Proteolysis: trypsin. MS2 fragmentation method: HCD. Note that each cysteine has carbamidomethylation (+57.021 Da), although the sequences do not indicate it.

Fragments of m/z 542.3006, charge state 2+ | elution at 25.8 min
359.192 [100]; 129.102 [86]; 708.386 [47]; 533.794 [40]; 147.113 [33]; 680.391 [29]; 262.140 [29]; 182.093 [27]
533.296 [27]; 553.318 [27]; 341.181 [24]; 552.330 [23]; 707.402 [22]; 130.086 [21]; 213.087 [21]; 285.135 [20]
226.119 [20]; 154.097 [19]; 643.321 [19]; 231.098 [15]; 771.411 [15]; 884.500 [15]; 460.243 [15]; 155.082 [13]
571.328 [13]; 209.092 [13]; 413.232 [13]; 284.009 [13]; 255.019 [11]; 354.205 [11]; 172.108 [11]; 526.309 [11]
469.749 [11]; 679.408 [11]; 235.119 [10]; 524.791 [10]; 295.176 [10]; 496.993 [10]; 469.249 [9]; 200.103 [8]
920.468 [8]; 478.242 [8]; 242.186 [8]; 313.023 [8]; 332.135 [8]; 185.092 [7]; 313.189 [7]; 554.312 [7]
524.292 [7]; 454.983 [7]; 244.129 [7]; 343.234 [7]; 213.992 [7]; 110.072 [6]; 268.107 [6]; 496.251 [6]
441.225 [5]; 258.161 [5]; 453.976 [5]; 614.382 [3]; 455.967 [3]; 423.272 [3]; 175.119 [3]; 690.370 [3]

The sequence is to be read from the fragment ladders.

Taking the precursor at m/z 542.3006 with its charge of 2+, we get a neutral mass of 1082.587 Da.

Series: y; read from: C-terminus; start: water plus a proton (19.018):
y1 147.113: +128.095 = K
y2 262.140: +115.027 = D
y3 359.192: +97.052 = P
y4 496.251: +137.059 = H
y5 643.321: +147.070 = F
y6 771.411: +128.090 = K
y7 884.500: +113.089 = L/I
How far from the last y ion to MH+? 199.09 = a gap that fits A + Q (order open)

Series: b; read from: N-terminus; start: a proton (1.007):
b2 200.103: +199.096 = a gap that fits A + Q (order open)
b3 313.189: +113.086 = L/I

Together the steps give <199.096>LKFHPDK, with each open stretch written as its mass. Any L could be I.

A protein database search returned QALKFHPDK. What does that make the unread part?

- QA: calculated 199.096, observed 199.096
Whole peptide: calculated 1082.587 Da, measured 1082.587.

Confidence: high
Peak labels: 359.192: y3; 129.102: y1-H2O; 708.386: b6-NH3; 147.113: y1; 262.140: y2; 182.093: b2-H2O; 533.296: parent-H2O++; 341.181: y3-H2O; 707.402: b6-H2O; 130.086: y1-NH3; 213.087: int. PD; 285.135: int. FH; 643.321: y5; 771.411: y6; 884.500: y7; 460.243: b8-H2O++; 571.328: b5-NH3; 413.232: int. KFH; 354.205: b6-H2O++; 172.108: a2; 469.749: b8++ 13C; 235.119: int. HP; 295.176: b3-H2O; 469.249: b8++; 200.103: b2; 920.468: b8-NH3; 478.242: y4-H2O; 242.186: int. LK; 185.092: int. PD-CO; 313.189: b3; 244.129: y2-H2O; 110.072: imm(H); 496.251: y4; 423.272: b4-H2O